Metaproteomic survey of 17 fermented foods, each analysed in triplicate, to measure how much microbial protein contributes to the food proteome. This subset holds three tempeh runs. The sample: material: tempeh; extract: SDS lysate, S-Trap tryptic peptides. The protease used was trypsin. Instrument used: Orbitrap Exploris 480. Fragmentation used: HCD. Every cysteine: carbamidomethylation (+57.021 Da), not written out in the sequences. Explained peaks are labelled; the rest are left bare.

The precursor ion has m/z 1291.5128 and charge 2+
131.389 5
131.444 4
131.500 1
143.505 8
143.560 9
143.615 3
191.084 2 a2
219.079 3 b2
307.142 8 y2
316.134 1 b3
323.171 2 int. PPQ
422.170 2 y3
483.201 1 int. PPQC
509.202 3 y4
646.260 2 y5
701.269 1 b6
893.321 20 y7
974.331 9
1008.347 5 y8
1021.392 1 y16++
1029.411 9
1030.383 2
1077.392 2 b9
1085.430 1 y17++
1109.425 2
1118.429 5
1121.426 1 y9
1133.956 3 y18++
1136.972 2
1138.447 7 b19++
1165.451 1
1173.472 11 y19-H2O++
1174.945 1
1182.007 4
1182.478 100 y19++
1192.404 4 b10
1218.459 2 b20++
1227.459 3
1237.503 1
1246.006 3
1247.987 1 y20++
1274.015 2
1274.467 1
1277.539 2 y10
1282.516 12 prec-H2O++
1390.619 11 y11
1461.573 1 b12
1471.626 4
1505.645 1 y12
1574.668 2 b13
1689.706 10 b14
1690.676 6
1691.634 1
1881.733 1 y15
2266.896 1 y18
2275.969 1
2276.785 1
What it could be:
1) SMPPQCSCEDIRLN[Deamidated]SCHSDCK	0.99
Elemental formula: C99H160N32O39S5
Calculated monoisotopic mass: 2581.0124 Da
Bonds covered: 17 of 20
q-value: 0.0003
Observed mass: 2581.011 Da
Order not shown by the fragments: S7-E9, S15-C16